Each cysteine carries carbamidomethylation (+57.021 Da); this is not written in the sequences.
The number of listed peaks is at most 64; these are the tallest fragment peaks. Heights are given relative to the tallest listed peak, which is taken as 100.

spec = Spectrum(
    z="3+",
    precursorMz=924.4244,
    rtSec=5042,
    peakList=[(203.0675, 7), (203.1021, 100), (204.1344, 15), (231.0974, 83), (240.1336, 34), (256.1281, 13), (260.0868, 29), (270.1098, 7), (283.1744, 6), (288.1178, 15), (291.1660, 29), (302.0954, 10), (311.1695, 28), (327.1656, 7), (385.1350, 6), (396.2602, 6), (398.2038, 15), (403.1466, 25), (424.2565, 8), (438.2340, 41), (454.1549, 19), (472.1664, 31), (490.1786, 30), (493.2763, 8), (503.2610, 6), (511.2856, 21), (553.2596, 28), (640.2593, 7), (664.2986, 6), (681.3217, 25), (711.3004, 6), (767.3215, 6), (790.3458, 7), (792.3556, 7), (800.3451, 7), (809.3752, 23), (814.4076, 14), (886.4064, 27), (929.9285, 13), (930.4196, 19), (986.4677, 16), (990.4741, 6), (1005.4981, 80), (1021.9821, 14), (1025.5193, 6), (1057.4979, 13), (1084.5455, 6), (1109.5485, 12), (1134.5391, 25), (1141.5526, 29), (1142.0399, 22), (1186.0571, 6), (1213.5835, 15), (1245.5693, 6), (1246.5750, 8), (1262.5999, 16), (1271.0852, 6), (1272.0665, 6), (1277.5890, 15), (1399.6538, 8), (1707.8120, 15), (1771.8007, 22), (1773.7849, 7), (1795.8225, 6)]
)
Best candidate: TEGDSPAAALSPQM[Oxidation]HQEPVQQDFSGK
Confidence in the match: 0.99
Mass error: +0.3 ppm | Intensity explained: 83% | Backbone bonds with an ion: 19 of 25 | Neutral mass: 2770.251 Da | Order taken from the database: T1-E2, P6-A7, P12-M14, P18-V19, G25-K26
Ion assignments:
mz,ion
204.1344,y2
291.1660,y3
438.2340,y4
553.2596,y5
681.3217,y6
809.3752,y7
1005.4981,y9
503.2610,y9++
1134.5391,y10
1262.5999,y11
1399.6538,y12
1771.8007,y15
886.4064,y15++
929.9285,y16++
986.4677,y17++
1021.9821,y18++
1057.4979,y19++
1141.5526,y21++
1271.0852,y24++
231.0974,b2
288.1178,b3
403.1466,b4
490.1786,b5
800.3451,b9
664.2986,y6-NH3
792.3556,y7-NH3
1245.5693,y11-NH3
1707.8120,y15-CH4SO
1109.5485,y21-CH4SO++
270.1098,b3-H2O
385.1350,b4-H2O
472.1664,b5-H2O
640.2593,b7-H2O
711.3004,b8-H2O
203.1021,a2
203.0675,internal-DS
240.1336,internal-PAA
256.1281,internal-SPA
260.0868,internal-GDS
302.0954,internal-EGD
311.1695,internal-PAAA
327.1656,internal-SPAA
424.2565,internal-PAAAL
511.2856,internal-PAAALS
1246.5750,y11-NH3 isotope

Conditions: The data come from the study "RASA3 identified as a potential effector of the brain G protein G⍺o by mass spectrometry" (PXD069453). The sample originates from Mus musculus. The sample: material: whole brain lysate immunoprecipitate; treatment: anti-Gαo IP, GTPγS; dose: 100 µM nucleotide; extract: gel plug in-gel tryptic digest. Digest: trypsin. Precursors were fragmented using HCD; instrument: Q Exactive Plus.